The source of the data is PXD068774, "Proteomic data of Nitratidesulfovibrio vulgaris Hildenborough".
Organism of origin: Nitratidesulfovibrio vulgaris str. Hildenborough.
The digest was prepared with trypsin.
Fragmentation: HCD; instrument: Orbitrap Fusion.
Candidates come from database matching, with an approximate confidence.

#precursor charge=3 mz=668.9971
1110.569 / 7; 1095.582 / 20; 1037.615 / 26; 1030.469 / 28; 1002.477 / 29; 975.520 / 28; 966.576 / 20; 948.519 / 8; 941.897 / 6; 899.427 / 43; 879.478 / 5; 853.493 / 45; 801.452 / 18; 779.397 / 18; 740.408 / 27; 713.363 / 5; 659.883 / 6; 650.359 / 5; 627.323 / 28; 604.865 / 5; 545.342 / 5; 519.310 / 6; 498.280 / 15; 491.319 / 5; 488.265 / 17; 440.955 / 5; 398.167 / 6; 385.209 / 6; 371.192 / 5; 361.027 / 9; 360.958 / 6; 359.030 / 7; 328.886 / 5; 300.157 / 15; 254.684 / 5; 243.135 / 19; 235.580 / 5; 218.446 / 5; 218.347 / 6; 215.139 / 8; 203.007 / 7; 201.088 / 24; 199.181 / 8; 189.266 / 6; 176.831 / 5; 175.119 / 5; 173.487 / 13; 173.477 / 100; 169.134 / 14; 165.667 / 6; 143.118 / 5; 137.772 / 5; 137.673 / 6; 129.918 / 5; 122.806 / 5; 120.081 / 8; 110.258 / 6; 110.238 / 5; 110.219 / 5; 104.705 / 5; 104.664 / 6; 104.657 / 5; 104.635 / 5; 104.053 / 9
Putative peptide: ARLNEEEGMPVETTLMGK
Est. probability: 90%
Elemental formula: C83H141N23O30S2 | Monoisotopic mass: 2003.9656 Da | Precursor error: +1.9 ppm | Matched intensity: 23% | Backbone bonds with an ion: 5 of 17 | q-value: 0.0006
What each peak is: b8 = 899.427 | a9 = 1002.477 | y9 = 975.520 | b9 = 1030.469 | y7 = 779.397 | y9^2 = 488.265 | imm M = 104.053 | b6 = 713.363 | y6 = 650.359
Another precursor seems to contribute: EAVALLLEHSVR/2 at m/z 668.88, with y1 = 175.119 | b2 = 201.088 | b3 = 300.157 | b4 = 371.192 | y4 = 498.280 | y5 = 627.323 | y6 = 740.408 | y7 = 853.493 | y8 = 966.576 | y9 = 1037.615